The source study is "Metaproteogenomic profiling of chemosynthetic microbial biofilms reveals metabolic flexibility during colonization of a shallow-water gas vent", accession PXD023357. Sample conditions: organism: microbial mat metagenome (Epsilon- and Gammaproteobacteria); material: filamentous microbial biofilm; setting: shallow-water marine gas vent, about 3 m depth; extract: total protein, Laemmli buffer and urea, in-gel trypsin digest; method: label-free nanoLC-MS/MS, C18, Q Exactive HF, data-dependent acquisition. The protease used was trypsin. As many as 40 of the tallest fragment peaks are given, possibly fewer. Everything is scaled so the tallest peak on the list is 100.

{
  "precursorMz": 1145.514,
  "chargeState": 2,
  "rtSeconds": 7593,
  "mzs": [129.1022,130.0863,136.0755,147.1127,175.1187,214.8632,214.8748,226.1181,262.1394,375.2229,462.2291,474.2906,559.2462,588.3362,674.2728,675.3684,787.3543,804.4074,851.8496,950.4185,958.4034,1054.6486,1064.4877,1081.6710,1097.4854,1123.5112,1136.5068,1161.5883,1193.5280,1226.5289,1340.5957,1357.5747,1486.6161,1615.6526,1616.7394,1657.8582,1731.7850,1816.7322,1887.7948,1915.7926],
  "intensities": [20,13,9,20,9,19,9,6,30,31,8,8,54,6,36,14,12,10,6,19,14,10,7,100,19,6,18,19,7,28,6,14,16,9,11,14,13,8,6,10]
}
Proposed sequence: TREGN[+0.9840]DLYFEMEESNVLDK [very strong]
Calculated mass: 2289.0107 Da
Explained intensity: 70%
Backbone bonds with an ion: 14 of 18
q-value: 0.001
Observed mass: 2289.013 Da
Residues the ladder does not order: T1-N5
Peak assignments:
m/z 559.25: b5
m/z 674.27: b6
m/z 375.22: y3
m/z 262.14: y2
m/z 1226.53: b10
m/z 147.11: y1
m/z 129.10: y1-H2O
m/z 950.42: b8
m/z 1097.49: b9
m/z 1136.51: parent-H2O^2+
m/z 1486.62: b12
m/z 1357.57: b11
m/z 675.37: y6
m/z 958.40: b16^2+
m/z 1731.79: y14
m/z 130.09: y1-NH3
m/z 787.35: b7
m/z 1616.74: y13
m/z 1915.79: b16
m/z 804.41: y7
m/z 136.08: Imm-Y
m/z 1615.65: b13
m/z 474.29: y4
m/z 1816.73: b15
m/z 1064.49: y9
m/z 1193.53: y10
m/z 1340.60: y11
m/z 588.34: y5
m/z 1887.79: a16
m/z 851.85: b14^2+